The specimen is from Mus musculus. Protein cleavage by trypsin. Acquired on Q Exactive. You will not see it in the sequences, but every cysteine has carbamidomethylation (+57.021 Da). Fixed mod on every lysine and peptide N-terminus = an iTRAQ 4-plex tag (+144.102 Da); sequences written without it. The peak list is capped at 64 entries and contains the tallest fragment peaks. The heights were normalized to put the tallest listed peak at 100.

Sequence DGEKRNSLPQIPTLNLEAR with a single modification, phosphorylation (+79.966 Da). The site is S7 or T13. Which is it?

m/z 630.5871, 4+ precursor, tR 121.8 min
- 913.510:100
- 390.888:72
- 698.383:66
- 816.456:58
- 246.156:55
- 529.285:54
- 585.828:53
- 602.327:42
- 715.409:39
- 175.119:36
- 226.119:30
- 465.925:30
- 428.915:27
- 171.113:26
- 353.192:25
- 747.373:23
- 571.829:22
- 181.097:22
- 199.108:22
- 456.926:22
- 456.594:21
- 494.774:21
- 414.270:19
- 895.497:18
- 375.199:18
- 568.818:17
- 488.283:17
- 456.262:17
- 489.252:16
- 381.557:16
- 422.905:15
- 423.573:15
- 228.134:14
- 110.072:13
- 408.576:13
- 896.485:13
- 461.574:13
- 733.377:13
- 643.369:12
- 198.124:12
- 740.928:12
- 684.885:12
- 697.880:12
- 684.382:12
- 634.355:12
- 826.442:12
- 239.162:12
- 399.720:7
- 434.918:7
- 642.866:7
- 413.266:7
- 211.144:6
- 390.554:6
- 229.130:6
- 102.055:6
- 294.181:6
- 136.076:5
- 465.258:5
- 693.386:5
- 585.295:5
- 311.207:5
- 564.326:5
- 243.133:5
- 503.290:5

Looking at b10^2+ at 747.373, y7 at 816.456 and y8 at 913.510, the match is with S7, not with T13. DGEKRNS[+79.9663]LPQIPTLNLEAR, with S7 as the site.

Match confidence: 99%
Assignments: y1 = 175.119, y2 = 246.156, y3 = 375.199, y4 = 488.283, y5 = 602.327, y6 = 715.409, y7 = 816.456, y8 = 913.510, b6^2+ = 494.774, b10^2+ = 747.373, y2-NH3 = 229.130, y5-NH3 = 585.295, y6-NH3 = 698.383, y8-H2O = 895.497, y8-NH3 = 896.485, b7-H3PO4^2+ = 529.285, b8-H3PO4^2+ = 585.828, b9-H3PO4^2+ = 634.355, PT-CO internal = 171.113, PT-H2O internal = 181.097, PQ-CO internal = 198.124, PT internal = 199.108, LP internal = 211.144, PQ internal = 226.119, LN internal = 228.134, LE internal = 243.133, imm(E) = 102.055